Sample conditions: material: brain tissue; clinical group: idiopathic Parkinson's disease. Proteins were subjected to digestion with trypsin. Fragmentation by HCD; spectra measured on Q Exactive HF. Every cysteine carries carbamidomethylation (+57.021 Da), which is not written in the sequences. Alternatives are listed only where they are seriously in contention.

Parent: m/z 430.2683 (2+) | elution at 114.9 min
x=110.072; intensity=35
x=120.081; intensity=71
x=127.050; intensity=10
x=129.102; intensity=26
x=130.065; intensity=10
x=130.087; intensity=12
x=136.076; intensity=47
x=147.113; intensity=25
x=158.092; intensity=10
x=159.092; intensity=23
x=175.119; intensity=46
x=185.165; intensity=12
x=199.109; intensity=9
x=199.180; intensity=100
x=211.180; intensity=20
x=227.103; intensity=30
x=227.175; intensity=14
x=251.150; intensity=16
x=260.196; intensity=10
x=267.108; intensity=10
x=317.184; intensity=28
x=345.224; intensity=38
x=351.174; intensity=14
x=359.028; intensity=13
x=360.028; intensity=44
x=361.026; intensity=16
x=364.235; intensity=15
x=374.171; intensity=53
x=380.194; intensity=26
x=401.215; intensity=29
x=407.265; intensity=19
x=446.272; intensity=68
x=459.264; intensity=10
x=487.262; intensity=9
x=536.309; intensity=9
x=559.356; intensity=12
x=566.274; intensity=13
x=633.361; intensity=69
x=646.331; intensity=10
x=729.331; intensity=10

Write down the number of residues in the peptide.
7 residues.

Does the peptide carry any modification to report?
Negative.

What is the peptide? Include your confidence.
LIPEFIK, probability 99%

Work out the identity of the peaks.
y1 +K 147.113, y2 +I 260.196, y3 +F 407.265, y4 +E 536.309, y5 +P 633.361, y5(2+) 317.184, b2 +LI 227.175, y1-H2O 129.102, y1-NH3 130.087, a2 199.180, internal PEF 374.171, imm F 120.081

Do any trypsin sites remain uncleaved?
Zero missed sites.